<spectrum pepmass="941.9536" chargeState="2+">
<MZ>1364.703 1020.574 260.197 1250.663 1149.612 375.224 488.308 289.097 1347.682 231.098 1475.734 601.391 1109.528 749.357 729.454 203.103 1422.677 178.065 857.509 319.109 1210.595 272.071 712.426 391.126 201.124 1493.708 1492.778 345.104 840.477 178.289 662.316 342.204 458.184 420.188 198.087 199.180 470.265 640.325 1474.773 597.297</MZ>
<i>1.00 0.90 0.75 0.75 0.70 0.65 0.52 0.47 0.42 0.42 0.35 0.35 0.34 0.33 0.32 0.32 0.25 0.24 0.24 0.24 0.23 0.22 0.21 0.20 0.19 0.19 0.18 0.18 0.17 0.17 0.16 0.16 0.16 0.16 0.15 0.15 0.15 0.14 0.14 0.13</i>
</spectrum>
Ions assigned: 260.197 = y2+ +IK | 375.224 = y3+ +D | 488.308 = y4+ +L | 601.391 = y5+ +L | 729.454 = y6+ +Q | 857.509 = y7+ +Q | 1020.574 = y8+ +Y | 1149.612 = y9+ +E | 1250.663 = y10+ +T | 1364.703 = y11+ +N | 1492.778 = y12+ +Q | 231.098 = b2+ +TE | 391.126 = b3+ +C[+57.0215] | 712.426 = y6-NH3+ | 840.477 = y7-NH3+ | 1347.682 = y11-NH3+ | 1475.734 = y12-NH3+ | 203.103 = a2+ | 289.097 = C[+57.0215]Q internal | 342.204 = LLD internal | 420.188 = YQQ internal | 470.265 = QLLD internal
Likeliest peptide: TEC[+57.0215]QNTEYQQLLDIK
Posterior probability: 90%
Mods: carbamidomethylation on C3
Chemical formula: C79H127N21O30S
Error: +7.9 ppm
Matched intensity: 72%
Bond coverage: 12 of 14
Measured neutral mass: 1881.893 Da
Specificity: one end was not made by the enzyme

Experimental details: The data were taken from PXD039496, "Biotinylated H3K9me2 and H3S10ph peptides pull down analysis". The sample derives from Mus musculus. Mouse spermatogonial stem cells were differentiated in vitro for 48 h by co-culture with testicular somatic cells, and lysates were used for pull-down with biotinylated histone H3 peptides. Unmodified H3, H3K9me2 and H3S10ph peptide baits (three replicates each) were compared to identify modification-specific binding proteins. The sample: strain: EGFP-SSC cell line; material: spermatogonial stem cell lysate; treatment: H3K9me2 peptide bait; time: 48 h differentiation co-culture; extract: biotin-streptavidin peptide pull-down, on-bead digest. The proteins had been digested by trypsin. The instrument used was Orbitrap Fusion Lumos. Fragment peaks have been charge-reduced to 1+ wherever their charge could be determined.